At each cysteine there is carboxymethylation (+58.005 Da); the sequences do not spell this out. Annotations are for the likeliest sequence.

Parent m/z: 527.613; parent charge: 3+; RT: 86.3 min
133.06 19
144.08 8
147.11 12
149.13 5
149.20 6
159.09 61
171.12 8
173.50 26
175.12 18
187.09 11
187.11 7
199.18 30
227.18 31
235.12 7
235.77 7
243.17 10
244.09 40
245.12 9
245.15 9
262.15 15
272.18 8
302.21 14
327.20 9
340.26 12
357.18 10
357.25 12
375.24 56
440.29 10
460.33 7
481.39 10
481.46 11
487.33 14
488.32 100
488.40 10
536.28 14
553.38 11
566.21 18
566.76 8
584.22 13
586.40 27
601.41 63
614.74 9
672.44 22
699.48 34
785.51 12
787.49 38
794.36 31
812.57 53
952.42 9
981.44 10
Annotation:
175.12  y1
262.15  y2
375.24  y3
488.32  y4
601.41  y5
787.49  y6
584.22  b5
794.36  b7
245.12  y2-NH3
566.21  b5-H2O
199.18  internal LL-CO
227.18  internal LL
235.12  internal PH
340.26  internal LLL
159.09  imm(W)
Peptide candidates:
  CPHSTPLWLLLSR: 99%
Modified residues: only the fixed ones; Elemental formula: C72H113N19O19S; Theoretical neutral mass: 1579.8181 Da; Share of listed intensity explained: 50%; Bond coverage: 7 of 12; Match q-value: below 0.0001; From protein: Pre-mRNA-processing factor 6 (Prpf6, Q91YR7); Organism: Mus musculus; Observed mass: 1579.817 Da; Order not shown by the fragments: C1-T5, P6-L7

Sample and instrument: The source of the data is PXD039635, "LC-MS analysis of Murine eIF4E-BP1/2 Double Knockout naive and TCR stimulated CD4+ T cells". In terms of species, the sample is from Mus musculus. The sample: material: CD4+ T cells. Enzyme: trypsin. Measured on Orbitrap Fusion.